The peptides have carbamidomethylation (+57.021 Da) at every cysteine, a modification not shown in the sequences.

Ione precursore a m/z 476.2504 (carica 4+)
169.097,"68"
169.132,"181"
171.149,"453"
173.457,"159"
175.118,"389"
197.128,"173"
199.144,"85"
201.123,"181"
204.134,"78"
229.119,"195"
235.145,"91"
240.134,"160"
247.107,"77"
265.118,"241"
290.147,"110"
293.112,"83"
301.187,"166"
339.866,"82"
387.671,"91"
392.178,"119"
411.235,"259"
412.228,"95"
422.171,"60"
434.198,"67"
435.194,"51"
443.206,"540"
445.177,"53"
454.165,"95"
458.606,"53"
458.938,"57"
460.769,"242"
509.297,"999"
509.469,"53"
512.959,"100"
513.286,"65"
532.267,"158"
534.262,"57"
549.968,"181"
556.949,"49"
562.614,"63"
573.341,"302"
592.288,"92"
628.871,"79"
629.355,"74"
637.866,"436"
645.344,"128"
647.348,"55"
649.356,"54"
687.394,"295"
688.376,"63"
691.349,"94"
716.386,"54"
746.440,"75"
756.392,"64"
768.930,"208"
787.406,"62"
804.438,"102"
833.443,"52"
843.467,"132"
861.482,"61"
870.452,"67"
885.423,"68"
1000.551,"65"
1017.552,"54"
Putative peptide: VVEYVEKPVIVYRDR, carrying a potassium ion in place of a proton (+37.956 Da) at an undetermined site
Probability: 0.90
Source protein: Major outer membrane protein (HMPREF0397_1003, D5RCR8) | Protein's organism: Fusobacterium nucleatum
Fragment matches:
- 509.297: y8++
- 443.206: b7++
- 171.149: a2
- 637.866: y10++
- 175.118: y1
- 573.341: y9++
- 687.394: y11++
- 411.235: y6++
- 460.769: y7++
- 768.930: y12++
- 229.119: internal-VE
- 169.132: internal-PV-CO
- 201.123: internal-VE-CO
- 197.128: internal-PV
- 532.267: b9-H2O++
- 290.147: y2
- 804.438: y6-NH3
- 512.959: y12+++
- 691.349: y5-NH3
- 592.288: y4-NH3
- 199.144: b2
- 339.866: y8+++
- 628.871: y10-H2O++
- 629.355: y10-NH3++
- 885.423: b7
- 434.198: b7-H2O++
- 1000.551: y8-NH3
- 458.938: y11+++ 13C
- 647.348: b11++
- 458.606: y11+++

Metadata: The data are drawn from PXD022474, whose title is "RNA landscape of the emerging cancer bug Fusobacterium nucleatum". Taxonomy: Fusobacterium nucleatum subsp. nucleatum ATCC 23726. Experimental condition: strain: ATCC 23726. Proteins were cut into peptides with trypsin. The mass spectrometer used was Orbitrap Fusion, with HCD as the fragmentation method.